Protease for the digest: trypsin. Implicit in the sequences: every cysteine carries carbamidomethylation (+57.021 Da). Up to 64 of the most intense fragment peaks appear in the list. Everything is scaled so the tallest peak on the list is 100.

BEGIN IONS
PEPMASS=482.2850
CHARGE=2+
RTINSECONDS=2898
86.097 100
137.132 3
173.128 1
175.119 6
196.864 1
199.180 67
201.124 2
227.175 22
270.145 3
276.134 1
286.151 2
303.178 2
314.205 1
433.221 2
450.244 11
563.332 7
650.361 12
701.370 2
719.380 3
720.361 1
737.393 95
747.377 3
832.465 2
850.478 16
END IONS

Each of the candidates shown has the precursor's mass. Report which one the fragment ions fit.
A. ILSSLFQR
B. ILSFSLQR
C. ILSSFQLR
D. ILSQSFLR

Answer: A
Counting the matched b and y ions gives 9 for A, 7 for B, 7 for C and 6 for D.

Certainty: almost certain
Assigned peaks:
86.10 imm. L/I
173.13 LS-28 internal
175.12 y1
199.18 a2
201.12 LS internal
227.18 b2
276.13 FQ internal
286.15 y2-17
303.18 y2
314.21 b3
433.22 y3-17
450.24 y3
563.33 y4
650.36 y5
719.38 y6-18
720.36 y6-17
737.39 y6
832.47 y7-18
850.48 y7